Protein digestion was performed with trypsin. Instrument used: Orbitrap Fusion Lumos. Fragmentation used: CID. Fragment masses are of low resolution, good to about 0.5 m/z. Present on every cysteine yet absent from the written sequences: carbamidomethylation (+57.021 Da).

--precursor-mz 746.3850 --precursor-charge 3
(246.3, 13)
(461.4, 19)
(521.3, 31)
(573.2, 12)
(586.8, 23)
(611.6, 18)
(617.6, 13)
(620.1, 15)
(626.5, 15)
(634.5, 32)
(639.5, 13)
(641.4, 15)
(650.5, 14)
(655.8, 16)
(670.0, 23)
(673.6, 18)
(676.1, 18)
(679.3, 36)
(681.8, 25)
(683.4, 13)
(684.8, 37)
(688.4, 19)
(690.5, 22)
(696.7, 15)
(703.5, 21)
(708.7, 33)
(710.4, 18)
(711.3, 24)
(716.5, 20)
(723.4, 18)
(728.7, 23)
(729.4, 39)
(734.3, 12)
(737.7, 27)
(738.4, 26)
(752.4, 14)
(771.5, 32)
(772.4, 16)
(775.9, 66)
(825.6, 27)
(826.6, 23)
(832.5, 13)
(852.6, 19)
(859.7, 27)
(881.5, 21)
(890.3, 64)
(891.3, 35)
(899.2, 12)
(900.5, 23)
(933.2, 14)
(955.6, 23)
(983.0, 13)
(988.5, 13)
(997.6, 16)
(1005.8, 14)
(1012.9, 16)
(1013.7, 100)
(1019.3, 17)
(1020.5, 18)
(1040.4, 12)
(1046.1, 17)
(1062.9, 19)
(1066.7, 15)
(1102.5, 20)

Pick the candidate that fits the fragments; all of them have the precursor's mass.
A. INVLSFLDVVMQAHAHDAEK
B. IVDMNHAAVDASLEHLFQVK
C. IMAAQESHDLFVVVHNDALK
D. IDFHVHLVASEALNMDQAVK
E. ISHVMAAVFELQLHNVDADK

IVDMNHAAVDASLEHLFQVK, listed as B.

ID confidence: 99%
Matched peaks:
246.3 → y2
521.3 → y4
573.2 → b5
634.5 → y5
708.7 → y19 3+
710.4 → b6
771.5 → y6
772.4 → y6 isotope
852.6 → b8
890.3 → y16 2+
900.5 → y7
955.6 → y17 2+
1012.9 → y18 2+
1013.7 → y8
1046.1 → b19 2+
1062.9 → y19 2+
1066.7 → b10